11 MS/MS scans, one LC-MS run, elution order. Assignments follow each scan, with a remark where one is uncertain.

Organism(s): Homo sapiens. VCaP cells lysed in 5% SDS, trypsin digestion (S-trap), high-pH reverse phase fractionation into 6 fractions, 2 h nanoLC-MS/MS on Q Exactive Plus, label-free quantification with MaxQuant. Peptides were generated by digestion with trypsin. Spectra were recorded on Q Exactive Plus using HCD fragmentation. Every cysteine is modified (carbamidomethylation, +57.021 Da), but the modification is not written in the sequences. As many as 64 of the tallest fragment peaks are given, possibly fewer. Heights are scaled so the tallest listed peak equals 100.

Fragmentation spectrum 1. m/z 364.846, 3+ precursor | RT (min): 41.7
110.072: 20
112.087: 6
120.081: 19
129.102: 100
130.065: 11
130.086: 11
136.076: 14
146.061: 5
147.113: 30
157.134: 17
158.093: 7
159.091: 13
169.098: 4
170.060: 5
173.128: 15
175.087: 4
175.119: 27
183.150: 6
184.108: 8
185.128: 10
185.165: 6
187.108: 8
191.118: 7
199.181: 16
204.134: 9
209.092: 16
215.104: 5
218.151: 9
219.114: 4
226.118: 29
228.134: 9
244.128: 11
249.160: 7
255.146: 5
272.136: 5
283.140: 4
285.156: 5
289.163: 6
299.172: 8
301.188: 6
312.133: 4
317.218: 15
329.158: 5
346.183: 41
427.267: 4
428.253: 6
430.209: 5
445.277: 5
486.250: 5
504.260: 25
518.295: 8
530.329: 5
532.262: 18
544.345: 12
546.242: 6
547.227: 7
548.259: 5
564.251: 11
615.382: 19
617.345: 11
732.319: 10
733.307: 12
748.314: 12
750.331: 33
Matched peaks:
mz,ion
175.119,y1
289.163,y2
346.183,y3
564.251,y4
750.331,y5
215.104,b2
158.093,y1-NH3
272.136,y2-NH3
329.158,y3-NH3
546.242,y4-H2O
547.227,y4-NH3
733.307,y5-NH3
187.108,a2
430.209,int. DKW
112.087,immonium R-NH3
159.091,immonium W
Peptide call: VDKWW[+31.9898]GNR (75%); alternatively VDKW[+31.9898]WGNR (15%)
The fragments leave the site open.
Protein's organism: Homo sapiens

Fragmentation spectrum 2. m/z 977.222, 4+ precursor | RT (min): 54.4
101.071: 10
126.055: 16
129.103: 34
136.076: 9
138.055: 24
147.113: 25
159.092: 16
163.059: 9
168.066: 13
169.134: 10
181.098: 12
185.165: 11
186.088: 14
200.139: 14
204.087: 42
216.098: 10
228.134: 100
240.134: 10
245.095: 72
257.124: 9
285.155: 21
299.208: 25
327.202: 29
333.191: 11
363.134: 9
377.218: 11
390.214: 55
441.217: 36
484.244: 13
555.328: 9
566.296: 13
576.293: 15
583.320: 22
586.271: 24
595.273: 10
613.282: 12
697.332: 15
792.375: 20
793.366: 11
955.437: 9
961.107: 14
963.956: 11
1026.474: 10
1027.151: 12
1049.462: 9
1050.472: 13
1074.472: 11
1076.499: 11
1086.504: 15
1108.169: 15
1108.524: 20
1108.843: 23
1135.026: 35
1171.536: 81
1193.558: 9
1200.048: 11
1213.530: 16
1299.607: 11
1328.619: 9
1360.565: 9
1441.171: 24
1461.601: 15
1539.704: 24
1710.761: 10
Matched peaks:
mz,ion
147.113,y1
333.191,y2
390.214,y3
1074.472,y10
1171.536,y11
586.271,y11(2+)
963.956,y18(2+)
1086.504,y21(2+)
1135.026,y22(2+)
1441.171,y27(2+)
961.107,y27(3+)
1026.474,y29(3+)
228.134,b3
327.202,b4
583.320,b7
129.103,y1-H2O
955.437,y18-NH3(2+)
566.296,b7-NH3
200.139,a3
299.208,a4
555.328,a7
186.088,int. GQ
216.098,int. ASG
245.095,int. PM[+15.9949]
257.124,int. GQA
285.155,int. VGQ
441.217,int. PM[+15.9949]PV
613.282,int. PEEKE
101.071,immonium Q
159.092,immonium W
Peptide call: GGLVGQAPM[+15.9949]PVPEEKEPASSPWASGEKPPAGSEQDGWK via the M+2 peak (90%)
Mods: oxidation on M9
Protein's organism: Homo sapiens
Residues whose order the peaks leave open: G1-L3, G5-A7, P8-M9, P10-V11, P12-E16, A18-S20, P21-K27, P29-D35

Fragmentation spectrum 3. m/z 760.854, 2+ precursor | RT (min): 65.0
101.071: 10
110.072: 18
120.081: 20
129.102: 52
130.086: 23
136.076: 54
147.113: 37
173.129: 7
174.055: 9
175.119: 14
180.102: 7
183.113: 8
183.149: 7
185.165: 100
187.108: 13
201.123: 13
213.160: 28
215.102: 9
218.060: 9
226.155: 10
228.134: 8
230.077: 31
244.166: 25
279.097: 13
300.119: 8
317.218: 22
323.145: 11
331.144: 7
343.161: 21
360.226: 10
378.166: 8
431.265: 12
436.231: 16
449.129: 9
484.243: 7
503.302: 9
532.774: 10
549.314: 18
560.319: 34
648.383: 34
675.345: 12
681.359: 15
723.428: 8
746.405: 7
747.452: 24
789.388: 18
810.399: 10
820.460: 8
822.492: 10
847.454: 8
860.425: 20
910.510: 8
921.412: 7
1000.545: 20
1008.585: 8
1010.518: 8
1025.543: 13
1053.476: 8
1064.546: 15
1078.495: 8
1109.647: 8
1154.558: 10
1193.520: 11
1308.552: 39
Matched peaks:
mz,ion
147.113,y1
317.218,y3
503.302,y4
560.319,y5
675.345,y6
789.388,y7
860.425,y8
1078.495,y9
1193.520,y10
1308.552,y11
213.160,b2
129.102,y1-H2O
130.086,y1-NH3
185.165,a2
449.129,int. DDW[+31.9898]
Peptide call: IVDDW[+31.9898]ANDGWGLK (90%)
Mods: dioxidation on W5
Protein's organism: Homo sapiens
Residues whose order the peaks leave open: I1-V2, G11-L12

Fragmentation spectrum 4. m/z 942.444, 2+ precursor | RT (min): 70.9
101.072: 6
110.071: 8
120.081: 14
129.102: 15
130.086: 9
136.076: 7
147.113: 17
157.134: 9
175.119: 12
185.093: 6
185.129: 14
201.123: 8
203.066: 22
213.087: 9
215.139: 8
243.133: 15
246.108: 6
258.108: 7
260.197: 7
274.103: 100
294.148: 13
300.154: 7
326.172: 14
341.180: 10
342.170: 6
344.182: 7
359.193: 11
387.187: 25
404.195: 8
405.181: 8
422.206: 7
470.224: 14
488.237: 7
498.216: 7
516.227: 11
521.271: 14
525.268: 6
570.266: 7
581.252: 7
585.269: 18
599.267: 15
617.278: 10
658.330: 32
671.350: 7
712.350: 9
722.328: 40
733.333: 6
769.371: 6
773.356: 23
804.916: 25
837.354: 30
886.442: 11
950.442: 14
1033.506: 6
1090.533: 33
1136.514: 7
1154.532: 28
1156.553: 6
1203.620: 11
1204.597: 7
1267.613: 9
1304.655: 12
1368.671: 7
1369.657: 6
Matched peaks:
mz,ion
147.113,y1
294.148,y2
422.206,y3
585.269,y4
722.328,y5
837.354,y6
950.442,y7
1154.532,y9
1267.613,y10
1368.671,y11
203.066,b2
274.103,b3
387.187,b4
516.227,b5
617.278,b6
129.102,y1-H2O
130.086,y1-NH3
404.195,y3-H2O
405.181,y3-NH3
521.271,y4-CH4SO
658.330,y5-CH4SO
773.356,y6-CH4SO
886.442,y7-CH4SO
1033.506,y8-CH4SO
1090.533,y9-CH4SO
1203.620,y10-CH4SO
1304.655,y11-CH4SO
498.216,b5-H2O
599.267,b6-H2O
712.350,b7-H2O
769.371,b8-H2O
246.108,a3
359.193,a4
488.237,a5
157.134,int. AL-CO
185.129,int. AL
215.139,int. TL
243.133,int. LE
300.154,int. DAL
326.172,int. LET-H2O
344.182,int. LET
101.072,immonium Q
110.071,immonium H
120.081,immonium F
136.076,immonium Y
Peptide call: SDALETLGFLN[+0.9840]HYQM[+15.9949]K (99%)
Mods: deamidation on N11 and oxidation on M15
Protein's organism: Homo sapiens
Residues whose order the peaks leave open: S1-D2, G8-F9

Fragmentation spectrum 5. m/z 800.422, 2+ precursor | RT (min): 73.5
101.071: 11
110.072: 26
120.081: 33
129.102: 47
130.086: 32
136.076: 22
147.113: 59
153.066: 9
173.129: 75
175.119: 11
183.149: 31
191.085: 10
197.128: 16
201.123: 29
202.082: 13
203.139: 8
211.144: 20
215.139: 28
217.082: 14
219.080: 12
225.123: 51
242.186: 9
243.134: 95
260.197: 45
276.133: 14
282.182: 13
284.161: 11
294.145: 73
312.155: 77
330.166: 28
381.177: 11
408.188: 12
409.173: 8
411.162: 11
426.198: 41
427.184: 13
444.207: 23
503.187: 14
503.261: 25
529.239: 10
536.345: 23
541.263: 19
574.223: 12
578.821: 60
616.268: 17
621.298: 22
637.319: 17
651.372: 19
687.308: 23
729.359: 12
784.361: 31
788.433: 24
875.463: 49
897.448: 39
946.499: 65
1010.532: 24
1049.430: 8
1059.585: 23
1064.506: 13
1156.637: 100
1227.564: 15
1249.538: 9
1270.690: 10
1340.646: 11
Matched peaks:
mz,ion
147.113,y1
260.197,y2
536.345,y4
651.372,y5
788.433,y6
875.463,y7
946.499,y8
1059.585,y9
1156.637,y10
578.821,y10(2+)
1270.690,y11
243.134,b2
330.166,b3
444.207,b4
541.263,b5
1064.506,b10
1227.564,b11
1340.646,b12
129.102,y1-H2O
130.086,y1-NH3
242.186,y2-H2O
225.123,b2-H2O
312.155,b3-H2O
426.198,b4-H2O
427.184,b4-NH3
637.319,b6-NH3
215.139,a2
183.149,int. PL-CO
202.082,int. SN
211.144,int. PL
282.182,int. PLA
411.162,int. ASHD
503.187,int. SHDY
529.239,int. HDYI
621.298,int. PLASHD
110.072,immonium H
136.076,immonium Y
Peptide call: [+27.9949]-LTSNPLASHDYILK (85%)
Mods: formylation on the N-terminus
Protein's organism: Homo sapiens
Residues whose order the peaks leave open: L1-T2

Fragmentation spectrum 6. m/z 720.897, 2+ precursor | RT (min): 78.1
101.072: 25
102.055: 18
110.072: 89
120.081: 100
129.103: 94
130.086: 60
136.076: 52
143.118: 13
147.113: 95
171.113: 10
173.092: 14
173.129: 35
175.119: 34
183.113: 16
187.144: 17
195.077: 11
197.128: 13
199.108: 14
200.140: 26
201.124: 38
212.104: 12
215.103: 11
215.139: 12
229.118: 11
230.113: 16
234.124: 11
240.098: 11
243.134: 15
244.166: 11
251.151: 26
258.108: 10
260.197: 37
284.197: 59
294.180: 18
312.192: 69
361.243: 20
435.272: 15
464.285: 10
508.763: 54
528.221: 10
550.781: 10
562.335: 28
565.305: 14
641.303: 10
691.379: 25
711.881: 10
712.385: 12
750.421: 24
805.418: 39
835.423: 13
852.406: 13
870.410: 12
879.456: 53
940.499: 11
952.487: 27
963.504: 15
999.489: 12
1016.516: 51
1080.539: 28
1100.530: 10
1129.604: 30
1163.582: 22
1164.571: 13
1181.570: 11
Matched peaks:
mz,ion
147.113,y1
260.197,y2
361.243,y3
750.421,y6
879.456,y7
1016.516,y8
508.763,y8(2+)
1129.604,y9
565.305,y9(2+)
199.108,b2
312.192,b3
562.335,b5
691.379,b6
805.418,b7
952.487,b8
1080.539,b9
129.103,y1-H2O
130.086,y1-NH3
999.489,y8-NH3
294.180,b3-H2O
1163.582,b10-H2O
1164.571,b10-NH3
171.113,a2
284.197,a3
712.385,precursor-NH3(2+)
187.144,int. TL-CO
197.128,int. TL-H2O
212.104,int. QT-H2O
215.139,int. TL
230.113,int. QT
251.151,int. LH
528.221,int. HENF
101.072,immonium Q
102.055,immonium E
110.072,immonium H
120.081,immonium F
Peptide call: [+27.9949]-IGILHENFQTLK (85%)
Mods: formylation on the N-terminus
Protein's organism: Homo sapiens
Residues whose order the peaks leave open: I1-G2

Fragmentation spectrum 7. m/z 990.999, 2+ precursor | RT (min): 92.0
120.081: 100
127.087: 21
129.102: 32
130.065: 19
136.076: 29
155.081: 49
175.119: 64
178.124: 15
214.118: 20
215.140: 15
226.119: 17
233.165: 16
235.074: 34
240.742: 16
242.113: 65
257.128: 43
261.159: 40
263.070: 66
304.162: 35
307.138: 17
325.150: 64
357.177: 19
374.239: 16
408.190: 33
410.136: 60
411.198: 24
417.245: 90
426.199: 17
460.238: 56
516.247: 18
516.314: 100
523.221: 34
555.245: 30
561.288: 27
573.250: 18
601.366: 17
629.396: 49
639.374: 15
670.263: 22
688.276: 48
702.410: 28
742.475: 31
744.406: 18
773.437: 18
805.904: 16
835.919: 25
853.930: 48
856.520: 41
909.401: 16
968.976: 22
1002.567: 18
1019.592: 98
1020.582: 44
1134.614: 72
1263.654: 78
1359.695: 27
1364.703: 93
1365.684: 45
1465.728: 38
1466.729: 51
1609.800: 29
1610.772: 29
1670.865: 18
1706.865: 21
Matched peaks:
mz,ion
261.159,y2
374.239,y3
601.366,y5
702.410,y6
1359.695,y13
263.070,b2
410.136,b3
523.221,b4
129.102,y1-H2O
235.074,a2
120.081,immonium F
Peptide call: N[+0.9840]M[+15.9949]FLVGEGDSVITQVLNK (90%)
Mods: deamidation on N1 and oxidation on M2
Protein's organism: Homo sapiens
Residues whose order the peaks leave open: N1-M2, G6-I12, Q14-V15, N17-K18

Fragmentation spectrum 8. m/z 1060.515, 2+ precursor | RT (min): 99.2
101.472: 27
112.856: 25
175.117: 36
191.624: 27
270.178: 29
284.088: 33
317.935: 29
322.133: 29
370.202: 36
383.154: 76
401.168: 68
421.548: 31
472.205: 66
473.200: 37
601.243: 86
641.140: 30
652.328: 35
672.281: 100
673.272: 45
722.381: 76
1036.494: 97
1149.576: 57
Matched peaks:
mz,ion
175.117,y1
722.381,y6
1036.494,y9
1149.576,y10
401.168,b4
472.205,b5
601.243,b6
672.281,b7
284.088,b3-H2O
383.154,b4-H2O
Peptide call: [+27.9949]-DASVAEAWLLGQEPYLSSR (40%)

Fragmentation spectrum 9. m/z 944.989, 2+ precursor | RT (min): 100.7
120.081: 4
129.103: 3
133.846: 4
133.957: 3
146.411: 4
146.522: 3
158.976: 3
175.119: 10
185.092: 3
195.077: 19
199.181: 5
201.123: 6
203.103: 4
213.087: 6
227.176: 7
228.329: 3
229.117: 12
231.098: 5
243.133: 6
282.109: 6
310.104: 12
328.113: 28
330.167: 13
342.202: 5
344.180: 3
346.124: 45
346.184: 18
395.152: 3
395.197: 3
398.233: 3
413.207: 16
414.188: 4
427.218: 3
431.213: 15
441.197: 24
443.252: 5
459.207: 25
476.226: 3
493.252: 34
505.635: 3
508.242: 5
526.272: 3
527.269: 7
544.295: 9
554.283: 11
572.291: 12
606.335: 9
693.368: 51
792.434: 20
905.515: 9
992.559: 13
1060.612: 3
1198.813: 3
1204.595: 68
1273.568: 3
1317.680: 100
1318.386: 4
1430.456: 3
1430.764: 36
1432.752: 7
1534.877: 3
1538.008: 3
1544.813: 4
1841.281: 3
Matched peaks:
mz,ion
175.119,y1
346.184,y3
493.252,y4
606.335,y5
693.368,y6
792.434,y7
905.515,y8
992.559,y9
1204.595,y11
1317.680,y12
1430.764,y13
231.098,b2
346.124,b3
459.207,b4
572.291,b5
476.226,y4-NH3
213.087,b2-H2O
328.113,b3-H2O
441.197,b4-H2O
554.283,b5-H2O
203.103,a2
431.213,a4
544.295,a5
199.181,int. LL-CO
201.123,int. SL
227.176,int. LL
229.117,int. DL
330.167,int. TDL
342.202,int. DLL
443.252,int. TDLL
120.081,immonium F
Peptide call: ETDLLLDD[-18.0106]SLVSIFGNR (90%)
Mods: dehydration on D8
Protein's organism: Homo sapiens
Residues whose order the peaks leave open: E1-T2, D7-D8, G15-N16

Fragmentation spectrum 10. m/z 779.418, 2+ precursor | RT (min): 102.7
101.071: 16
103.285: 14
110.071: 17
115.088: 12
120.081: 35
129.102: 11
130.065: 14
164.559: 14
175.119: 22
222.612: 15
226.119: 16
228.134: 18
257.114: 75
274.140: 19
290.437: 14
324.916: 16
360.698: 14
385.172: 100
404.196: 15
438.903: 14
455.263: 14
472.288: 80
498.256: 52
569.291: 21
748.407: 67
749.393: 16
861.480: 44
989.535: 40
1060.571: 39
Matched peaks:
mz,ion
175.119,y1
472.288,y4
748.407,y6
861.480,y7
989.535,y8
1060.571,y9
257.114,b2
385.172,b3
498.256,b4
569.291,b5
455.263,y4-NH3
228.134,int. VQ
101.071,immonium Q
120.081,immonium F
Peptide call: [+27.9949]-EVQLAQIFEPLSR (90%)
Mods: formylation on the N-terminus
Protein's organism: Homo sapiens
Residues whose order the peaks leave open: E1-V2, F8-E9, P10-S12

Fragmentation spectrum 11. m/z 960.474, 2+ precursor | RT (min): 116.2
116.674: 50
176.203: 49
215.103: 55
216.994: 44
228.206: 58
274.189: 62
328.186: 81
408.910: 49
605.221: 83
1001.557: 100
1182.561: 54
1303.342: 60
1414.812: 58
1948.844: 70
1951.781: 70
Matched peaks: none
Peptide call: unknown